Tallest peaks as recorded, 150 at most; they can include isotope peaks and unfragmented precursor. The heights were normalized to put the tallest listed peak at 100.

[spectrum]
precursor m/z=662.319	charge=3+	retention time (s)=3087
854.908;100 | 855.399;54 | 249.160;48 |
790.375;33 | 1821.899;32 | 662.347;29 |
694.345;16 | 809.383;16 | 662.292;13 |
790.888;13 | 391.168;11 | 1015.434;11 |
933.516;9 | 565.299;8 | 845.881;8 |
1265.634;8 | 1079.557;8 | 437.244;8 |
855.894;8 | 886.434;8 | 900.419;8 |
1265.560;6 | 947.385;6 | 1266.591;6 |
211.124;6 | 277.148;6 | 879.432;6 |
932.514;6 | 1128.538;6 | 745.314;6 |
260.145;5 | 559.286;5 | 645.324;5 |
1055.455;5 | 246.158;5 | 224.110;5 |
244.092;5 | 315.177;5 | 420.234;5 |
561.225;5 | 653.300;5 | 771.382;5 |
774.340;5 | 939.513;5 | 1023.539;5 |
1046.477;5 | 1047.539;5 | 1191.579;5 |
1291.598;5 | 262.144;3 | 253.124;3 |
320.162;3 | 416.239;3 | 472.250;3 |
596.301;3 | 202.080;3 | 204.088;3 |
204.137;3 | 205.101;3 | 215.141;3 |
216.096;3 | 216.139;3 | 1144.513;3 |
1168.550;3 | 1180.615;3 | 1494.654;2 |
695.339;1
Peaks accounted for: y3+ = 437.244, y4+ = 565.299, y5+ = 694.345, y6+ = 809.383, y8+ = 1055.455, y9+ = 1168.550, y10+ = 1265.560, y13++ = 790.375, y14++ = 854.908, y15+ = 1821.899, b11+ = 1291.598, y14-H2O++ = 845.881, a2+ = 249.160, internal-SAR = 315.177
Assignment: YLESARPLMDDEQYVR
Reliability: 99%
Molecular formula: C86H133N23O29S; Calculated monoisotopic mass: 1983.9360 Da; Share of listed intensity explained: 45%; Cleavages seen: 10 of 15; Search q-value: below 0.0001; Order not shown by the fragments: S4-R6, M9-D10, Y14-R16

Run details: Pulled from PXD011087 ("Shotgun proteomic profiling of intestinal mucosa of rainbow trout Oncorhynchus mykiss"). Biological source: Oncorhynchus mykiss. Sample details: material: posterior intestinal mucosa; treatment: Yersinia ruckeri biotype 2 (A7959-11) bath exposure; time: 3 days post exposure; extract: FASP tryptic digest. Digestion enzyme: trypsin. Acquired on TripleTOF 5600.